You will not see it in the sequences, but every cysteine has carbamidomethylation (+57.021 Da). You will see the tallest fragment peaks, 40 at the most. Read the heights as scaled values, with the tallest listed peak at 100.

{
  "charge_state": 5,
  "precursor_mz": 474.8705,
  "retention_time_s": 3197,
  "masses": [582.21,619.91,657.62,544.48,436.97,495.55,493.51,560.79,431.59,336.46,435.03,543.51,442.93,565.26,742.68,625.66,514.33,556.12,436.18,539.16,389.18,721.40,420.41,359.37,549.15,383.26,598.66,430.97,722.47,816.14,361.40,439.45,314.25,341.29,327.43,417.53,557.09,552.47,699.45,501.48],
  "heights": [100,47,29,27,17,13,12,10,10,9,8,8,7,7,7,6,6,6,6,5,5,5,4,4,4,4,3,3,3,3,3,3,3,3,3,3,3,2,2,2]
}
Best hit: LSSLIIIM(ox)PHHVEPLERLEK [very strong, 98%]
Chemical formula: C107H180N28O30S; Precursor error: +0.9 ppm; Share of listed intensity explained: 58%; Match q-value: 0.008; Neutral mass: 2369.316 Da
Peak identities:
582.21 → y14³⁺
619.91 → y15³⁺
657.62 → y16³⁺
544.48 → y13³⁺
495.55 → y12³⁺
514.33 → b5
389.18 → y3
383.26 → b4-H2O
816.14 → y13²⁺

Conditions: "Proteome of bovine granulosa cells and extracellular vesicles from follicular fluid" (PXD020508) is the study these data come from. Derived from Bos taurus. The sample: material: granulosa cells; setting: small antral follicles 3-6 mm; extract: SDS-PAGE 10 bands, in-gel trypsin digest. Peptides were generated by digestion with trypsin. MS used: LTQ Orbitrap Velos. MS2 resolution: low (0.5 m/z tolerance).